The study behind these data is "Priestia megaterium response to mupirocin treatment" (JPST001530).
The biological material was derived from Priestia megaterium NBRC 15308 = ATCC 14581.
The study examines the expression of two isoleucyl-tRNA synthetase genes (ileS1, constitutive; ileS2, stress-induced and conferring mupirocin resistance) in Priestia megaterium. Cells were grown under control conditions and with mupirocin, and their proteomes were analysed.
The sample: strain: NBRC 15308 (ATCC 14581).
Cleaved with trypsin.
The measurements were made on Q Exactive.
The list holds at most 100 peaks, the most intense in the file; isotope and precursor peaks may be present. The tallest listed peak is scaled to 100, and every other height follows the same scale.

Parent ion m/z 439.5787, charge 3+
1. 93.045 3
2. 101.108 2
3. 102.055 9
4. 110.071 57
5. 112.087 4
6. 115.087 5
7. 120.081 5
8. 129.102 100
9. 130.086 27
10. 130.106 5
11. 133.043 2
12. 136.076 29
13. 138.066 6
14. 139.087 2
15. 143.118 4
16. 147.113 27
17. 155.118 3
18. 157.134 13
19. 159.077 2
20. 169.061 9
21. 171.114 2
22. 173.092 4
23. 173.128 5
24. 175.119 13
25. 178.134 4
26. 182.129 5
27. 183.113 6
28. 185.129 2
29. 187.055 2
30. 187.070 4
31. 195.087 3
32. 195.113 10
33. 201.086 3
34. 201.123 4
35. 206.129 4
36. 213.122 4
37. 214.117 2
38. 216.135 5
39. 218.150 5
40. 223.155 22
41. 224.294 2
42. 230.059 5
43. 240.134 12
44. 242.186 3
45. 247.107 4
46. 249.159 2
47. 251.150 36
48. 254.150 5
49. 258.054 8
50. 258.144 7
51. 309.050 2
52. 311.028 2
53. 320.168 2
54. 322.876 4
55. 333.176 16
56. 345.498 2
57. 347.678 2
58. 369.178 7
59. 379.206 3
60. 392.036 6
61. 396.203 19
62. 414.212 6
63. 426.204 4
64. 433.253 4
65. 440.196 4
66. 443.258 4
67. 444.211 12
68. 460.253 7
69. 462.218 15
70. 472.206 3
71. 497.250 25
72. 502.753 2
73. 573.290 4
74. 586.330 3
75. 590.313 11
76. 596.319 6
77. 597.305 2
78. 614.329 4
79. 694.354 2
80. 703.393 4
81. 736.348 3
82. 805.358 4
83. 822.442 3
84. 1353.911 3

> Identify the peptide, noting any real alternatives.
HLYTVIKEGEK (very strong)

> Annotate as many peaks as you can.
101.108,immonium K
102.055,immonium E
110.071,immonium H
129.102,y_1-H2O
130.086,y_1-NH3
130.106,y_1-H2O 13C
136.076,immonium Y
147.113,y_1
159.077,internal EG-CO
169.061,internal EG-H2O
173.128,internal TV-CO
183.113,internal TV-H2O
187.070,internal EG
201.123,internal TV
223.155,a_2
242.186,internal IK
251.150,b_2
258.144,y_2-H2O
333.176,y_3
396.203,b_3-H2O
414.212,b_3
443.258,y_8-H2O++
444.211,y_4-H2O
462.218,y_4
497.250,b_4-H2O
573.290,y_5-NH3
586.330,a_5
590.313,y_5
596.319,b_5-H2O
614.329,b_5
703.393,y_6